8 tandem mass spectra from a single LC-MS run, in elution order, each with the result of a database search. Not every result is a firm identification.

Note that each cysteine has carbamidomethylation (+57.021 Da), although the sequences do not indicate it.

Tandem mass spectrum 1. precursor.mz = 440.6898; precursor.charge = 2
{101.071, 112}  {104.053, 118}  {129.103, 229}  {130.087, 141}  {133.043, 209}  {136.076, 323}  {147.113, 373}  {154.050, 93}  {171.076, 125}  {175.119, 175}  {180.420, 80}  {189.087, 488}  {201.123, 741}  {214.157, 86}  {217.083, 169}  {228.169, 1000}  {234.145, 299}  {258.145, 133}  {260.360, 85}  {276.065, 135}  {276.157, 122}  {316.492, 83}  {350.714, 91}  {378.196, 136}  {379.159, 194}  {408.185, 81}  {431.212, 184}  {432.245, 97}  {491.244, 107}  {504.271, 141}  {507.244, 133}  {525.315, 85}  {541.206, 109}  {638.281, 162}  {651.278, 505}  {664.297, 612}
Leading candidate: SECDLEK (0.75)
Precursor neutral mass: 879.365 Da
Annotated peaks: y1-18 129.103, y1-17 130.087, Imm-C(cam) 133.043, y1 147.113, a2 189.087, b2 217.083, y2-18 258.145, y2 276.157, y4 504.271, y5 664.297

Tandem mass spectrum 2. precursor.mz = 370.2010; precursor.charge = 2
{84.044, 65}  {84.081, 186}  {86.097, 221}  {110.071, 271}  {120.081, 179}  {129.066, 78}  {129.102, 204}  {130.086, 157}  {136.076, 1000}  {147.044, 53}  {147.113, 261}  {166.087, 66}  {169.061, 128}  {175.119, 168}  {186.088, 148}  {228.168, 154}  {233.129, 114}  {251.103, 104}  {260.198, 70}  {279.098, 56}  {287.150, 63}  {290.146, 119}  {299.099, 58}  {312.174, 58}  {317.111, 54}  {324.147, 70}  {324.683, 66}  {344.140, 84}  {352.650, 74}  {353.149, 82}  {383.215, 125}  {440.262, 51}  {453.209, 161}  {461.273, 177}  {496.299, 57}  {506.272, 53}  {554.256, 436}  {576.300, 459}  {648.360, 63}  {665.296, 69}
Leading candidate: no confident match
Precursor neutral mass: 738.387 Da

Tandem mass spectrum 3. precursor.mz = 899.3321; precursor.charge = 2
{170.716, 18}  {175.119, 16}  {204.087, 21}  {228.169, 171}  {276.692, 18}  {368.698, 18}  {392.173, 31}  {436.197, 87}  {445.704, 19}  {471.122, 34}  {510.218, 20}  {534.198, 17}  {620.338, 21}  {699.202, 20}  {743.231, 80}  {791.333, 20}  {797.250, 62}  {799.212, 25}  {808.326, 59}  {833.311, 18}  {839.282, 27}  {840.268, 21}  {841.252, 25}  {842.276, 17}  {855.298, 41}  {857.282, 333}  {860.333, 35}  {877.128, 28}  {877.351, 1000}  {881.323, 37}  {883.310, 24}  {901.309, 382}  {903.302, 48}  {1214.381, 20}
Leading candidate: no reliable match
Precursor neutral mass: 1796.650 Da

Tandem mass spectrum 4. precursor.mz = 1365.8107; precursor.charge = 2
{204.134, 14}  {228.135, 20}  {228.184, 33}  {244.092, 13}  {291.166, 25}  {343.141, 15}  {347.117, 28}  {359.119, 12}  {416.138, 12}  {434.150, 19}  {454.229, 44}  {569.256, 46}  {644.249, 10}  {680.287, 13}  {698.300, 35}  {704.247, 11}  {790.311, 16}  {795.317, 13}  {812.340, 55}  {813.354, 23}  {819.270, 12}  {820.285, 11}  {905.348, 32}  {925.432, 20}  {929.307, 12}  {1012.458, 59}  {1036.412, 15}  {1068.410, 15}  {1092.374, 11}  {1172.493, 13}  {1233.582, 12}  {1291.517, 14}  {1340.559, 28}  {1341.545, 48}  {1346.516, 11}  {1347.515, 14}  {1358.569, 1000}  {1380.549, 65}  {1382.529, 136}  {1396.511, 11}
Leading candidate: none found
Precursor neutral mass: 2729.607 Da

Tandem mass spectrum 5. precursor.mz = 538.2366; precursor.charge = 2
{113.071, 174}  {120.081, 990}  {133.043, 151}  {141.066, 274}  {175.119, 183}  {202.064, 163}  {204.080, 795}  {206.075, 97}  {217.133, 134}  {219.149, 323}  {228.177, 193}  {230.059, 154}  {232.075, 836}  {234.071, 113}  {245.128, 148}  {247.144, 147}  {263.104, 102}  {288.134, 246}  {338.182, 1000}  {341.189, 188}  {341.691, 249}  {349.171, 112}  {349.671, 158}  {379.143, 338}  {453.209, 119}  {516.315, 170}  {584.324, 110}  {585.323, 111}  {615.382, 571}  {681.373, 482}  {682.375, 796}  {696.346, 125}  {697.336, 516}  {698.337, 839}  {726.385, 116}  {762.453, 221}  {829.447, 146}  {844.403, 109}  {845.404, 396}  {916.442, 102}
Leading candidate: no peptide assigned
Precursor neutral mass: 1074.459 Da

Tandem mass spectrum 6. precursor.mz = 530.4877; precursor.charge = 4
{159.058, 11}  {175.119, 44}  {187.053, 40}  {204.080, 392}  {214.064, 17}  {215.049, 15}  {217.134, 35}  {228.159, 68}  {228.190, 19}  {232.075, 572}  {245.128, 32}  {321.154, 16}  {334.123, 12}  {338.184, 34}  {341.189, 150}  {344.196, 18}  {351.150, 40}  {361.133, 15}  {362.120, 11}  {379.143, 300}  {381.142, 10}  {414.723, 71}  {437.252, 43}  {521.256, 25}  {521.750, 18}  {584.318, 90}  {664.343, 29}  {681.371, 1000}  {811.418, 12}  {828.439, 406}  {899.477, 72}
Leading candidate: none found
Precursor neutral mass: 2117.922 Da
Some peaks fit a peptide that may have been co-isolated: CAFPFVYR [z=2] - y1 175.119, b2 232.075, y2 338.184, b3 379.143, y3 437.252, y4 584.318, y5 681.371, y6 828.439, y7 899.477

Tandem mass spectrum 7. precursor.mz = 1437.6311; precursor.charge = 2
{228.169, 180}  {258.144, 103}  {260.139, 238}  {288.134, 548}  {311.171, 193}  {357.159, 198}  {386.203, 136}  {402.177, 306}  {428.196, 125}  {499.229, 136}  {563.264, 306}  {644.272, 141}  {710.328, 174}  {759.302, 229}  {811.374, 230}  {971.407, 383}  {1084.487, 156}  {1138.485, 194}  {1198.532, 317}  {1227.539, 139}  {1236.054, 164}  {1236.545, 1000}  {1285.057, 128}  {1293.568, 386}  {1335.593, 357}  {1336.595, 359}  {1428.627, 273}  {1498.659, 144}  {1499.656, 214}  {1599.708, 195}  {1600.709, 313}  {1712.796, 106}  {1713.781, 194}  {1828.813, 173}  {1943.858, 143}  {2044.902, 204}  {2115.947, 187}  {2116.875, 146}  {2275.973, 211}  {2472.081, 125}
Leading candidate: not identified
Precursor neutral mass: 2873.248 Da

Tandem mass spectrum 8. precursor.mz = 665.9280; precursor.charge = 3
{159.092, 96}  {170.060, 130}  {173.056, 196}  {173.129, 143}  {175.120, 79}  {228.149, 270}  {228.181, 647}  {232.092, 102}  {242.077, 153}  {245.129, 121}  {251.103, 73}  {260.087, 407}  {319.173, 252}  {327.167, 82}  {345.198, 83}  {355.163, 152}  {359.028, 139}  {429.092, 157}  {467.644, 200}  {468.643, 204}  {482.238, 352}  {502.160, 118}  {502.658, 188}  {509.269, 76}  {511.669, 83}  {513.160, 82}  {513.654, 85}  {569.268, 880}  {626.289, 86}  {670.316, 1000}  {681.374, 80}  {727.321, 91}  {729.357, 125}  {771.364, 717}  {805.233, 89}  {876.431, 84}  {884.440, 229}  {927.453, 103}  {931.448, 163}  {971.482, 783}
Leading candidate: unidentified
Precursor neutral mass: 1994.762 Da

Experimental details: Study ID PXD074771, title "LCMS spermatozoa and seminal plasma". The sample derives from Equus caballus. Conditions of this sample: material: spermatozoa (semen pellet). The proteins had been digested by trypsin. The peptide ions were fragmented by HCD; the mass spectrometer was Q Exactive HF.